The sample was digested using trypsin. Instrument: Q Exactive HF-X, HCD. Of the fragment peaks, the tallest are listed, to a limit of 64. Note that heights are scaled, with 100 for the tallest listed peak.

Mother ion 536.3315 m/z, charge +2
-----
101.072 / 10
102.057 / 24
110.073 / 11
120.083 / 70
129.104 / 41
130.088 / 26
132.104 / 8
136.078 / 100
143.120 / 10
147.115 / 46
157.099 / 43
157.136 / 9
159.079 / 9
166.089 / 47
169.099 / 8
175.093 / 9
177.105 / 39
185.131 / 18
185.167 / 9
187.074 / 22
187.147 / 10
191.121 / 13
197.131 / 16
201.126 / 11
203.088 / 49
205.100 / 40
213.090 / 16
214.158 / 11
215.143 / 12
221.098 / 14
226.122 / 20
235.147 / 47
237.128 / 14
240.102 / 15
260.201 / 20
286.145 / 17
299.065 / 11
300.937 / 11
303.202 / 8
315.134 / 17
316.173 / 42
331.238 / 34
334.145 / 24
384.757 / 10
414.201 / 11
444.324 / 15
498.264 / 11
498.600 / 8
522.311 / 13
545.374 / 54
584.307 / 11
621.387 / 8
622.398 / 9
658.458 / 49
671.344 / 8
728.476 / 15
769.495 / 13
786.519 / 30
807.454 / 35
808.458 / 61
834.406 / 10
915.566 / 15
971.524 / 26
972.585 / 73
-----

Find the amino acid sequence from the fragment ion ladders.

A precursor at m/z 536.3315 with charge 2+ means a neutral mass of 1070.648 Da.

y ladder from the C-terminus, baseline water + proton = 19.018:
y1 147.115: +128.097 = K
y2 260.201: +113.086 = L/I
y3 331.238: +71.037 = A
y4 444.324: +113.086 = L/I
y5 545.374: +101.050 = T
y6 658.458: +113.084 = L/I
y7 786.519: +128.061 = Q
y8 915.566: +129.047 = E
y9 972.585: +57.019 = G
Delta mass, final y ion to intact peptide (MH+): 99.07 = V

b ladder (N-terminus first), start = proton (1.007):
b 157.099: +156.092 = tentatively R, or G + V, order unknown
b 286.145: +129.046 = E
b 414.201: +128.056 = Q

The matching peptide is VGEQITIALK; 1070.634 Da is its calculated mass. The ladders do not distinguish L from I.

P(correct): 0.99
Explained peaks: y9 = 972.585 | y5 = 545.374 | y6 = 658.458 | y1 = 147.115 | b2 = 157.099 | a2 = 129.104 | y3 = 331.238 | y7 = 786.519 | y1-NH3 = 130.088 | imm E = 102.057 | y2 = 260.201 | int GEQ = 315.134 | b3 = 286.145 | y8 = 915.566 | y4 = 444.324 | y7-NH3 = 769.495 | b4 = 414.201 | y7-H2O++ = 384.757 | imm Q = 101.072